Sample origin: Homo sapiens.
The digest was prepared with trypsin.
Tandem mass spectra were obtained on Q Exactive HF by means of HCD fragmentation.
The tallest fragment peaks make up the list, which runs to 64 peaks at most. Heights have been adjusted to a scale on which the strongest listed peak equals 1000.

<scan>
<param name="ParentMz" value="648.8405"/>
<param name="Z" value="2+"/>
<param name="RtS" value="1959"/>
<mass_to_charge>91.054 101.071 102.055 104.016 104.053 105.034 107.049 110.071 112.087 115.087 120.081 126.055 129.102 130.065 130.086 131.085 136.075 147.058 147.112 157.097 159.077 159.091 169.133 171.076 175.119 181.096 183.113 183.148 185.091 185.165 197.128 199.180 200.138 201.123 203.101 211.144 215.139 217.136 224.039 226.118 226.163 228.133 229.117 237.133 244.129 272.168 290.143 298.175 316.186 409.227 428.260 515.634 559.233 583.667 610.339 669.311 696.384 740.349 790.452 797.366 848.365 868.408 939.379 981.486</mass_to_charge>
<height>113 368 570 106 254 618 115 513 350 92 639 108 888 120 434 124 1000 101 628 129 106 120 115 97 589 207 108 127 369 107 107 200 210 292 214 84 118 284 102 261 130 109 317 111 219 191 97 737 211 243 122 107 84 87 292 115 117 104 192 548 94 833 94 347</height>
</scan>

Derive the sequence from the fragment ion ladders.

The precursor's neutral mass is 1295.666 Da, given m/z 648.8405 and charge 2+.

From a start of water plus a proton (19.018), the y ions read from the C-terminal end:
y1 175.119: +156.101 = R
y2 272.168: +97.049 = P
y3 409.227: +137.059 = H
y5 669.311: +260.084 = a gap, perhaps E + M
y6 740.349: +71.038 = A
y7 797.366: +57.017 = G
y8 868.408: +71.042 = A
y9 981.486: +113.078 = L/I
Delta mass, final y ion to intact peptide (MH+): 315.19 = an unresolved gap

Series: b; read from: N-terminus; start: a proton (1.007):
b2 203.101: +202.094 = a gap, perhaps A + M, or T + T
b3 316.186: +113.085 = L/I

What the steps support is [202.094]LLAGA[260.084]HPR; they leave the rest open. Leu and Ile weigh the same, so both are written L.

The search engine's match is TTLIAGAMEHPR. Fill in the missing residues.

The gap of 202.094 is TT, calculated 202.095.
The gap of 260.084 is ME, calculated 260.083.
Total: 1295.666 Da calculated, 1295.666 Da from the precursor.

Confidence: confident, 99%
Assigned peaks:
immonium E: 102.055
immonium M: 104.053
immonium H: 110.071
immonium R-NH3: 112.087
y1: 175.119
b2-H2O: 185.091
b2: 203.101
y2: 272.168
b3-H2O: 298.175
b3: 316.186
y3: 409.227
y5: 669.311
y6: 740.349
y7: 797.366
y8: 868.408
y9: 981.486